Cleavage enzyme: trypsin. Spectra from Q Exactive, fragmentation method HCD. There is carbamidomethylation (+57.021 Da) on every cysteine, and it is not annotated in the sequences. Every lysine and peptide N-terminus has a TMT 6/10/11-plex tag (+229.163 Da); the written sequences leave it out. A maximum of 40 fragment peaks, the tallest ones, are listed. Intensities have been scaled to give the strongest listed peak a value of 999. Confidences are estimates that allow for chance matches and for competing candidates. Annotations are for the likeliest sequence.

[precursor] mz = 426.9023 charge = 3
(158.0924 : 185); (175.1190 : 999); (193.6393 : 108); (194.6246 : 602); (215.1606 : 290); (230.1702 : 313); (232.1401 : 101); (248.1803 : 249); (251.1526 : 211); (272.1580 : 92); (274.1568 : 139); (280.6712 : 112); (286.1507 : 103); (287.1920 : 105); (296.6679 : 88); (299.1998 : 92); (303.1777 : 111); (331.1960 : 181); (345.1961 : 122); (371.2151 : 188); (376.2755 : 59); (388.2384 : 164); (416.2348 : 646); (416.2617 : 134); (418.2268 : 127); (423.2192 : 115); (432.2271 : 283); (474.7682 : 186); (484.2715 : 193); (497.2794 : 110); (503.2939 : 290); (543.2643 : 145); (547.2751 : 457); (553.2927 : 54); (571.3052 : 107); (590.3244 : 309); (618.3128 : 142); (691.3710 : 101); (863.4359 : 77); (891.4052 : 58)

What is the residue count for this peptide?
A total of 9 residues.

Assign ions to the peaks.
mz,ion
175.1190,y1
303.1777,y2
416.2617,y3
503.2939,y4
590.3244,y5
691.3710,y6
193.6393,b1²⁺
251.1526,b2²⁺
345.1961,b4²⁺
863.4359,b6
432.2271,b6²⁺
158.0924,y1-NH3
286.1507,y2-NH3
484.2715,b2-NH3
571.3052,b3-NH3
423.2192,b6-H2O²⁺
230.1702,whole tag

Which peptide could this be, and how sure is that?
1. RDSTSSLQR - 0.99

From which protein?
Inactive rhomboid protein 1 (RHBDF1, Q96CC6), residues 6 to 14.

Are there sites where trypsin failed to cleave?
No cut occurred after R1, so the count is 1.

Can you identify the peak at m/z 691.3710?
The peak at m/z 691.3710 is y6: the last 6 residues (TSSLQR), charge 1+.